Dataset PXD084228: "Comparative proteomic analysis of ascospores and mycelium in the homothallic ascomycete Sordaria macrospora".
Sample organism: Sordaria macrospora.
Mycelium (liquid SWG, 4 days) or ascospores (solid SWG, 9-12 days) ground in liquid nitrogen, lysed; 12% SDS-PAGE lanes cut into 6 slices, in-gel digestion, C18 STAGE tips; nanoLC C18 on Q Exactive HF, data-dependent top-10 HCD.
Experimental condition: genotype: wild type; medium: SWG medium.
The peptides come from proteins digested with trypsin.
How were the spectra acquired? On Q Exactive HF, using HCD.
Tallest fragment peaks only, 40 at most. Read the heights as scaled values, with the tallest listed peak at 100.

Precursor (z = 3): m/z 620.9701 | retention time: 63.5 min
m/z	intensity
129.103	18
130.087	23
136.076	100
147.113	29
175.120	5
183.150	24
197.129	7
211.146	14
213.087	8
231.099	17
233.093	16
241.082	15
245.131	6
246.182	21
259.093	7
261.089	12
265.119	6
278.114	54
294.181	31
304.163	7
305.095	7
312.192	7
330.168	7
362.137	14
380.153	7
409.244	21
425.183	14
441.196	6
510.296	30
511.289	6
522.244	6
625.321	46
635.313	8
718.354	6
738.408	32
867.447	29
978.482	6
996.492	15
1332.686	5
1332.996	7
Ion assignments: 136.076 Y immonium, 278.114 b2+, 625.321 y5+, 738.408 y6+, 294.181 PLT-H2O internal, 510.296 y4+, 867.447 y7+, 147.113 y1+, 183.150 PL-CO internal, 130.087 y1-NH3+, 246.182 y2+, 409.244 y3+, 129.103 y1-H2O+, 231.099 TE internal, 241.082 EE-H2O internal, 996.492 y8+, 211.146 PL internal, 425.183 b3+, 261.089 b2-NH3+, 213.087 TE-H2O internal, 259.093 EE internal, 312.192 PLT internal, 330.168 LDT internal, 265.119 TY internal, 245.131 FP internal, 978.482 y8-H2O+, 718.354 b6-H2O+
Potential peptides: {"YNFPLTEEELDTYVK": 0.99}
Mods: none | Chemical formula: C86H125N17O29 | Theoretical neutral mass: 1859.8829 Da | Mass error: +3.0 ppm | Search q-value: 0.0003 | Source protein: Uncharacterized protein (SMACR_02584, A0A8S8ZY91) | Protein positions: 70-84 | Taxon: Sordaria macrospora | Residues whose order the peaks leave open: Y1-N2, P4-E7